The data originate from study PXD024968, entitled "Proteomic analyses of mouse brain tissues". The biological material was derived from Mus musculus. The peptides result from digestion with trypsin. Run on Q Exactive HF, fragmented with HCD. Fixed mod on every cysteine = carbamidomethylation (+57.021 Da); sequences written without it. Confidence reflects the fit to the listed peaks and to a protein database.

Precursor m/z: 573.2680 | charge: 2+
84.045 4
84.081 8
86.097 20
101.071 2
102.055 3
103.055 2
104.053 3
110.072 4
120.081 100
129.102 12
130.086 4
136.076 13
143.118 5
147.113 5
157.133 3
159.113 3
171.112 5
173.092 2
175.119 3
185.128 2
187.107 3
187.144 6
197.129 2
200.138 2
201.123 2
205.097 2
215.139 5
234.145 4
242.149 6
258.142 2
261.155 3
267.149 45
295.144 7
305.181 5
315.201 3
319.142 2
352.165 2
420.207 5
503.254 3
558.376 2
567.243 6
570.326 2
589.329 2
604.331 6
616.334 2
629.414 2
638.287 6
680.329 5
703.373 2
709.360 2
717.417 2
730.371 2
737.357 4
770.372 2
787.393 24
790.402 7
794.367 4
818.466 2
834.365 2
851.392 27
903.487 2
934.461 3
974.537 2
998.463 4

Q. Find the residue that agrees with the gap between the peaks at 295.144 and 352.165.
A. The observed gap, 57.021, agrees with the residue mass of glycine (G), 57.021.

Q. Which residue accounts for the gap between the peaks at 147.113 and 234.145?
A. Spacing 87.032 -> serine (S), residue mass 87.032.

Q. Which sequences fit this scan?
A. FFGNLM(ox)DASK 0.99

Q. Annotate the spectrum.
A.
- immonium K-NH3, 84.081
- immonium L/I, 86.097
- immonium M, 104.053
- immonium F, 120.081
- y1-H2O, 129.102
- y1-NH3, 130.086
- y1, 147.113
- internal-FG, 205.097
- y2, 234.145
- a2, 267.149
- b2, 295.144
- y3, 305.181
- internal-FGN, 319.142
- b3, 352.165
- y4, 420.207
- y5, 567.243
- y6, 680.329
- y7-CH4SO, 730.371
- y8-CH4SO, 787.393
- y7, 794.367
- y8-NH3, 834.365
- y8, 851.392
- y9-CH4SO, 934.461
- y9, 998.463
Likely co-fragmented peptide: SVHADAGVYTITLENK/3 at m/z 573.30, with b2 187.107, y2 261.155, y5 604.331, b7 638.287, y6 717.417, b8 737.357, y7 818.466